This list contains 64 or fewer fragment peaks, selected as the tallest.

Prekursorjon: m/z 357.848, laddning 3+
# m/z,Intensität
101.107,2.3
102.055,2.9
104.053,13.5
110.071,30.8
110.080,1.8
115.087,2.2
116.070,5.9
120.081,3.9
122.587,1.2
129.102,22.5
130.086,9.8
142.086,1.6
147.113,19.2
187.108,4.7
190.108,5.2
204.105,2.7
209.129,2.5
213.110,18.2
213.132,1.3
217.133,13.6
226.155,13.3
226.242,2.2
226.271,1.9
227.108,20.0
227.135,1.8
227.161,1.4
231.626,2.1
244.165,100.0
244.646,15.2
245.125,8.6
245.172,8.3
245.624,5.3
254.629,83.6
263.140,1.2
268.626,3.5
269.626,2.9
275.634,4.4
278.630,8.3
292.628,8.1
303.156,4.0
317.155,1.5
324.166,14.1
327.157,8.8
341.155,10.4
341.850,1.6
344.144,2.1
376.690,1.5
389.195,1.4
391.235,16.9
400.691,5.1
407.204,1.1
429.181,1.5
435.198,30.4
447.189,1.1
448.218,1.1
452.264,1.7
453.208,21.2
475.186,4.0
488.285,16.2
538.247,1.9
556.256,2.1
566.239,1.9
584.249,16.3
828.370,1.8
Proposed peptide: HK(+58.01)EMPFPK 0.75
Neutral mass: 1070.522 Da
Matched peaks: 147.113 -> y1+, 244.165 -> y2+, 122.587 -> y2++, 391.235 -> y3+, 488.285 -> y4+, 244.646 -> y4++, 324.166 -> b2+, 453.208 -> b3+, 227.108 -> b3++, 584.249 -> b4+, 292.628 -> b4++, 341.155 -> b5++, 828.370 -> b6+, 129.102 -> y1-H2O+, 130.086 -> y1-NH3+, 226.155 -> y2-H2O+, 435.198 -> b3-H2O+, 566.239 -> b4-H2O+, 556.256 -> a4+, 429.181 -> int(K(+58.01)EM-H2O), 447.189 -> int(K(+58.01)EM), 101.107 -> imm(K), 102.055 -> imm(E), 104.053 -> imm(M), 110.071 -> imm(H), 120.081 -> imm(F)

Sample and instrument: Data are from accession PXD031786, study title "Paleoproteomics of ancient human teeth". Sample origin: Homo sapiens. Sample conditions: material: ancient tooth. Protein digestion was performed with trypsin. Data acquired on Orbitrap Exploris 480.